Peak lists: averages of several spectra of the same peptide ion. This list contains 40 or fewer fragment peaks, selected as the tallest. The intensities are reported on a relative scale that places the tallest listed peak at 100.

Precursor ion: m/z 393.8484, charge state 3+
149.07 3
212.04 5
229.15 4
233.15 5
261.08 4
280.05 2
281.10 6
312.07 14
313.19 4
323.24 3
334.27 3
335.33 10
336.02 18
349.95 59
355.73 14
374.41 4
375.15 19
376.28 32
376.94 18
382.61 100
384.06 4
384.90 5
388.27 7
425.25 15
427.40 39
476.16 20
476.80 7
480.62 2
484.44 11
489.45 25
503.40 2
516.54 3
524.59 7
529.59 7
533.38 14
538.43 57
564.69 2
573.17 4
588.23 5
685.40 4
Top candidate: NNS(ph)VPYIHR - confident
Modified residues: phosphorylation on S3
Monoisotopic mass: 1178.5234 Da
Intensity explained: 25%
Bonds covered: 7 of 8
Labelled peaks: {"427.40": "y7-H3PO4++", "476.16": "y7++", "425.25": "y3", "533.38": "y8++", "355.73": "y8+++", "312.07": "y2", "484.44": "y8-H3PO4++", "212.04": "b2-NH3", "588.23": "y4", "685.40": "y5", "503.40": "b8++"}

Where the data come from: Taxonomy: Plasmodium falciparum. How were the ions fragmented? By CID. The fragment scans are low resolution (about ±0.5 m/z).